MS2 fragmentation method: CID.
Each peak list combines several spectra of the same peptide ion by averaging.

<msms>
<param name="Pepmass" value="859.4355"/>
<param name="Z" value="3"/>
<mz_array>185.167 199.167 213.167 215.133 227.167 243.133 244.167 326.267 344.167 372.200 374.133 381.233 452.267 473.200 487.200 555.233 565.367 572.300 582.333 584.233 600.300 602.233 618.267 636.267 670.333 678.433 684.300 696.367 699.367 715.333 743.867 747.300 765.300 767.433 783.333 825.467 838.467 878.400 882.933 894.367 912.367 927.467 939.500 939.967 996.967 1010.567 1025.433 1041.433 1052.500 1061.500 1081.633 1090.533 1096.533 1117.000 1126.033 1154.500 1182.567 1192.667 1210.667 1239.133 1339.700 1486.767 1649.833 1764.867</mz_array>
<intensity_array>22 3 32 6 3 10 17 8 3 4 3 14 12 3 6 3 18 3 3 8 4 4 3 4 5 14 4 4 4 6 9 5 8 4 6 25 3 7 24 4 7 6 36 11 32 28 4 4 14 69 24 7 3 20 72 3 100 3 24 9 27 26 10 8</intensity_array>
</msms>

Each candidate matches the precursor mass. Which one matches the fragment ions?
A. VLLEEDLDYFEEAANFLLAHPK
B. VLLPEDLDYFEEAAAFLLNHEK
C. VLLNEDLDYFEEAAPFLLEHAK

Candidate A. b and y ions with a match: 26 for A, 4 for B and 4 for C.

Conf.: 99%
Annotation:
a2: 185.167
b2: 213.167
int LE: 243.133
y2: 244.167
y3: 381.233
y4: 452.267
int LEED: 487.200
y5: 565.367
y12(2+): 670.333
y6: 678.433
b6: 699.367
y13(2+): 743.867
y7: 825.467
y15(2+): 882.933
b8: 927.467
y16(2+): 939.500
y17(2+): 996.967
y9: 1010.567
y18-18(2+): 1052.500
y18(2+): 1061.500
y10: 1081.633
b9: 1090.533
y19-18(2+): 1117.000
y19(2+): 1126.033
y20(2+): 1182.567
y11-18: 1192.667
y11: 1210.667
y21(2+): 1239.133
y12: 1339.700
y13: 1486.767
y14: 1649.833
y15: 1764.867